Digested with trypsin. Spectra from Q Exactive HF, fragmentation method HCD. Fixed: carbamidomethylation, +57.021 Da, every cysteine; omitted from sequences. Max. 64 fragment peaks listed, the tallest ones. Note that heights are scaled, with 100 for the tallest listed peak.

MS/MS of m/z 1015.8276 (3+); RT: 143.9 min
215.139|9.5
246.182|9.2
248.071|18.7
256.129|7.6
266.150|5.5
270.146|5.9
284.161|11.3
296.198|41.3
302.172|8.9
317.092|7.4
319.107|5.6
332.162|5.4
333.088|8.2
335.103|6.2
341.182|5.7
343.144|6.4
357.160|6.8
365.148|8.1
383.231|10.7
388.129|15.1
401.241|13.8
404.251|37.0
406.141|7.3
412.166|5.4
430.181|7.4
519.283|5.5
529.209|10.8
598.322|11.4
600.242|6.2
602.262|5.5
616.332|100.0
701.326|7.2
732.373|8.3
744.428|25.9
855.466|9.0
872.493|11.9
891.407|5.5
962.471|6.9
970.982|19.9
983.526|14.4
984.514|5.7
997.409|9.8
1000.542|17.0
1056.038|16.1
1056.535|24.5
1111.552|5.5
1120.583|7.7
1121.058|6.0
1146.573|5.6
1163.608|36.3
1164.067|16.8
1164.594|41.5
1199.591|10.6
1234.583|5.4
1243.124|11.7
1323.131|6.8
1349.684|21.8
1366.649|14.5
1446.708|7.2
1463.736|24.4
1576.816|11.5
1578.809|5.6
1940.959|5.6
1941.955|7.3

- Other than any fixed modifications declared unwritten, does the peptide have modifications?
  Yes. Modification list: deamidation on Q9.

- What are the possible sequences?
  VTISCSASQ[Deamidated]GISNYLNWYQQKPDGTVK
Estimated confidence: very likely, 95%

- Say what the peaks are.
  215.14 is int TI; 246.18 is y2; 248.07 is int SC; 284.16 is int TIS-H2O; 296.20 is b3-H2O; 302.17 is int TIS; 317.09 is int SCS-H2O; 319.11 is int CSA; 335.10 is int SCS; 341.18 is int KPD; 365.15 is int SNY; 383.23 is b4-H2O; 401.24 is b4; 404.25 is y4; 406.14 is int SCSA; 519.28 is y5; 598.32 is y6-H2O; 616.33 is y6; 701.33 is b7-H2O; 732.37 is y12²⁺; 744.43 is y7; 855.47 is y8-NH3; 872.49 is y8; 962.47 is y16-NH3²⁺; 970.98 is y16²⁺; 983.53 is y9-NH3; 1000.54 is y9; 1056.04 is y18²⁺; 1056.54 is y18²⁺+i; 1111.55 is y19-H2O²⁺; 1146.57 is y10-NH3; 1163.61 is y10; 1164.07 is y20²⁺; 1199.59 is y21²⁺; 1234.58 is y22-NH3²⁺; 1243.12 is y22²⁺; 1323.13 is y23²⁺; 1349.68 is y11; 1366.65 is y24²⁺; 1446.71 is y12-NH3; 1463.74 is y12; 1576.82 is y13; 1940.96 is y16; 1941.96 is y16+i

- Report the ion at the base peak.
  Identity of m/z 616.332: y6 - the last 6 residues (PDGTVK), charge 1+.

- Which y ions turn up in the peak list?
  y2, y4, y5, y6, y7, y8, y9, y10, y11, y12, y13, y16, y18, y20, y21, y22, y23 and y24.